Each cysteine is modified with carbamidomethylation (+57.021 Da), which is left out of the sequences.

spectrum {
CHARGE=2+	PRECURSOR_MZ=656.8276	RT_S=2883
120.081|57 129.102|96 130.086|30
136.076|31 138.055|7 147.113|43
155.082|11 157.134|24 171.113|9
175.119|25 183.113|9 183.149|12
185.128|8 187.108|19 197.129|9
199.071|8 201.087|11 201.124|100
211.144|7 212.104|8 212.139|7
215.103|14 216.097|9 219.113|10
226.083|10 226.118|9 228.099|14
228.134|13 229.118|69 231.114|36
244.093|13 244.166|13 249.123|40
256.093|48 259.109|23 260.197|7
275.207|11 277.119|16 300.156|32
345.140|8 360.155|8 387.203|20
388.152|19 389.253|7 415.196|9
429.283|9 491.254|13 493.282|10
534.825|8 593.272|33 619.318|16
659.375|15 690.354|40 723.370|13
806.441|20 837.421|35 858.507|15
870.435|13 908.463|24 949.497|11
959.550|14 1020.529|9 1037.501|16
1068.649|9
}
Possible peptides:
- DLAE(me)FTEAM(ox)KK (strong)
Peak labels: 147.11 [y1+] | 275.21 [y2+] | 493.28 [y4+] | 723.37 [y6+] | 870.44 [y7+] | 229.12 [b2+] | 300.16 [b3+] | 129.10 [y1-H2O+] | 130.09 [y1-NH3+] | 429.28 [y4-CH4SO+] | 659.38 [y6-CH4SO+] | 806.44 [y7-CH4SO+] | 949.50 [y8-CH4SO+] | 1020.53 [y9-CH4SO+] | 201.12 [a2+] | 120.08 [Imm-F]

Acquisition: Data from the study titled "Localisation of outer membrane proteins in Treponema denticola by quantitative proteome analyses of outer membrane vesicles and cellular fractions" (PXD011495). This sample is of Treponema denticola ATCC 35405 origin. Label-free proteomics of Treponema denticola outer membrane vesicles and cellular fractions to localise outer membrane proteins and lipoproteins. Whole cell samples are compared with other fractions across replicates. Experimental condition: strain: ATCC 35405. The digestion used trypsin. Spectra were recorded on Q Exactive using HCD fragmentation.